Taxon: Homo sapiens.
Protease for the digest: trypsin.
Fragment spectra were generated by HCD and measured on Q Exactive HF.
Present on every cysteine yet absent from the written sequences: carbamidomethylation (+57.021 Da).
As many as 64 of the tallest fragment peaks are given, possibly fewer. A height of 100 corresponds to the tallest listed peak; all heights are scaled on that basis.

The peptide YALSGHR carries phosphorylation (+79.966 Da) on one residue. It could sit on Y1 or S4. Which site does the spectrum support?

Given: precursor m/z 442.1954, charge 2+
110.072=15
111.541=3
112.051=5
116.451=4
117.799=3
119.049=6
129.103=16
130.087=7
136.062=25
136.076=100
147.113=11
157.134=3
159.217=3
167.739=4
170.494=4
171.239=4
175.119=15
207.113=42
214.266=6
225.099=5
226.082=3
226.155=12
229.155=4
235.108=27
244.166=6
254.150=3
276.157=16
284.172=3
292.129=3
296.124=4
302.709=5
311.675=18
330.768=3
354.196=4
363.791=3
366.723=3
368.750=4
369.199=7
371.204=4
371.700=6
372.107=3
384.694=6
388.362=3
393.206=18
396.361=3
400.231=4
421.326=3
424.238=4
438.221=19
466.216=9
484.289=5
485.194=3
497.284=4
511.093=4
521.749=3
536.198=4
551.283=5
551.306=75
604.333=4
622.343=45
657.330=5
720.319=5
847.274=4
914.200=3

S4 fits b(2) at 235.108, y(4) at 536.198 and y(6) at 720.319; the alternative, Y1, fails to. The site turns out to be S4: YALS(ph)GHR.

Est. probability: 0.99
Peak annotations:
  136.076 imm. Y
  551.306 y(5)-H3PO4
  622.343 y(6)-H3PO4
  207.113 a(2)
  235.108 b(2)
  438.221 y(4)-H3PO4
  311.675 y(6)-H3PO4 2+
  393.206 prec-H3PO4 2+
  276.157 y(5)-H3PO4 2+
  175.119 y(1)
  110.072 imm. H
  369.199 y(3)
  720.319 y(6)
  536.198 y(4)